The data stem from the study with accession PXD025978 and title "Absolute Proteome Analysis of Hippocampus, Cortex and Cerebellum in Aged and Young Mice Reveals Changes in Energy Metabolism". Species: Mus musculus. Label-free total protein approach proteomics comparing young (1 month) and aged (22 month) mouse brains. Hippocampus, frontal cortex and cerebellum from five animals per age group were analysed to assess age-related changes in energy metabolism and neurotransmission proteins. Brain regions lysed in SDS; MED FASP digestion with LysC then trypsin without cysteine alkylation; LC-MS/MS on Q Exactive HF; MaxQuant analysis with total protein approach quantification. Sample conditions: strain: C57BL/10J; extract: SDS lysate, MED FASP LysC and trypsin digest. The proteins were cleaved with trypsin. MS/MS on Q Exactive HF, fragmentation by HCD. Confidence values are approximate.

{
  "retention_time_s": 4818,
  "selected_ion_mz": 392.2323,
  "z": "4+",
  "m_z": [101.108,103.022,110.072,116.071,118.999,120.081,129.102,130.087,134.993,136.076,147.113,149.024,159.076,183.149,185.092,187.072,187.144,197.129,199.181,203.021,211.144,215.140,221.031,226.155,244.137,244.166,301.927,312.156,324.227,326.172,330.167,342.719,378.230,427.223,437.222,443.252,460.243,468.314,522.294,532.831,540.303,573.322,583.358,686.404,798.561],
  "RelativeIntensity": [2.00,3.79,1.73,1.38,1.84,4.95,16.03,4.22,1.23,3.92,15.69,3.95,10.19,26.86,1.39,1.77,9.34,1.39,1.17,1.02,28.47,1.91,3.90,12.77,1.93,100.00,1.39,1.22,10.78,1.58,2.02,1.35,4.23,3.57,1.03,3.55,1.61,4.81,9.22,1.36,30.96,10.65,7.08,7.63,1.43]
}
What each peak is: 147.113 -> y(1), 187.144 -> y(3)^2, 798.561 -> y(7), 468.314 -> y(8)^2, 532.831 -> y(9)^2, 583.358 -> y(10)^2, 187.072 -> b(2), 129.102 -> y(1)-18, 130.087 -> y(1)-17, 159.076 -> a(2), 101.108 -> Imm-K, 110.072 -> Imm-H
Suggested sequence: DATLTEHVIRGLLK (confidence 99%)
Modified residues: none
Formula: C69H120N20O21
Calculated monoisotopic mass: 1564.8937 Da
Mass error: +4.1 ppm
Share of listed intensity explained: 21%
Backbone bonds with an ion: 7 of 13
Observed mass: 1564.900 Da
Residues the ladder does not order: D1-A2, T3-L4, V8-G11